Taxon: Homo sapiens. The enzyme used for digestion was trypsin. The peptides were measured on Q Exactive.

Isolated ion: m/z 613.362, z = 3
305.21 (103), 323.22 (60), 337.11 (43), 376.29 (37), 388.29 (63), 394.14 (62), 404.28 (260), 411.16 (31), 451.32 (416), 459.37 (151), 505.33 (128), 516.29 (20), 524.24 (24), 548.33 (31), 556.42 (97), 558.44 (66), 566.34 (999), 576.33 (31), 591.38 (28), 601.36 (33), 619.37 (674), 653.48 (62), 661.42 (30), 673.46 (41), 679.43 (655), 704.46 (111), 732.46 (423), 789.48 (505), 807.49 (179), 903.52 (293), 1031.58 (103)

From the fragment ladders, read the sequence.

The precursor at m/z 613.362 with charge 3+ has a neutral mass of 1837.064 Da.

y ions, from the C-terminus, starting at water plus a proton (19.018):
y1 451.32: +432.30 = K(+304.21)
y2 566.34: +115.02 = D
y3 679.43: +113.09 = L/I
y4 807.49: +128.06 = Q
From the last y ion to the whole peptide (MH+): 1030.58 = a gap (residues unknown)

The b-ion series, read from the N-terminus, with a start of 1.007 (one proton):
b1 404.28: +403.27 = V with the terminal +304.21
b2 505.33: +101.05 = T
b3 619.37: +114.04 = N
b4 732.46: +113.09 = L/I
b5 789.48: +57.02 = G
b6 903.52: +114.04 = N
b7 1031.58: +128.06 = Q

Sequence matched: (tmtpro)-VTNIGNQQIDK(tmtpro) (theoretical mass 1837.055 Da). The ladders do not distinguish L from I.

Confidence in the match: 0.99
Ions assigned: 451.32: y1, 566.34: y2, 679.43: y3, 807.49: y4, 404.28: b1, 505.33: b2, 619.37: b3, 732.46: b4, 789.48: b5, 903.52: b6, 1031.58: b7, 548.33: y2-H2O, 661.42: y3-H2O, 516.29: y6-H2O++, 601.36: b3-H2O, 376.29: a1, 591.38: a3, 704.46: a4